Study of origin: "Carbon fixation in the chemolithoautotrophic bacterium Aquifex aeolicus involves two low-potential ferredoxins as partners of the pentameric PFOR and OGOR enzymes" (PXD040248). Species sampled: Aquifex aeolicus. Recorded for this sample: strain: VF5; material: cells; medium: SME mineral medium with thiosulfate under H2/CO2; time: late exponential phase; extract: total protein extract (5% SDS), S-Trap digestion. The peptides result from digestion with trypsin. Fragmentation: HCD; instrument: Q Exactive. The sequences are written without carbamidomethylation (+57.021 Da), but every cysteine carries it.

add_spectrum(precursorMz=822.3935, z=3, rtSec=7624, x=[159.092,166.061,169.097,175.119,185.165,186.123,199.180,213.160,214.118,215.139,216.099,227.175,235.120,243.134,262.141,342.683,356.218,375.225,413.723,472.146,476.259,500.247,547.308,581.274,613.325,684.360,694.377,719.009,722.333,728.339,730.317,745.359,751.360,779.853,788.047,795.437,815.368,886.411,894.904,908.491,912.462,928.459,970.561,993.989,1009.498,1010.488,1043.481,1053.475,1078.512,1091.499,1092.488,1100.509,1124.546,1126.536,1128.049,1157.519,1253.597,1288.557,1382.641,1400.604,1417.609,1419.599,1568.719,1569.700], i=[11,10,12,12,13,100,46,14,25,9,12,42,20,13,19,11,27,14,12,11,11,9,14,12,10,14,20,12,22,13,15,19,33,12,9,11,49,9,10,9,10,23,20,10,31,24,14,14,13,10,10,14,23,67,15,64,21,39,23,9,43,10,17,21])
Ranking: {"NVPHGAIHAWEEDTDVFTAIDK": "high, 99%"}
PTMs: none
Calculated monoisotopic mass: 2464.1659 Da
Mass error: -2.9 ppm
Explained intensity: 36%
Cleavages seen: 12 of 21
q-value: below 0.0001
Organism: Aquifex aeolicus
Measured neutral mass: 2464.159 Da
Peak assignments:
Imm-W	159.092
a2	186.123
b2	214.118
y2	262.141
y3	375.225
b8 2+	413.723
y5	547.308
internal PHGAIH	613.325
y6	694.377
y19 3+	719.009
y20 3+	751.360
b16 2+	886.411
y18 2+	1009.498
y10	1124.546
y20 2+	1126.536
y11	1253.597
y12	1382.641
y13	1568.719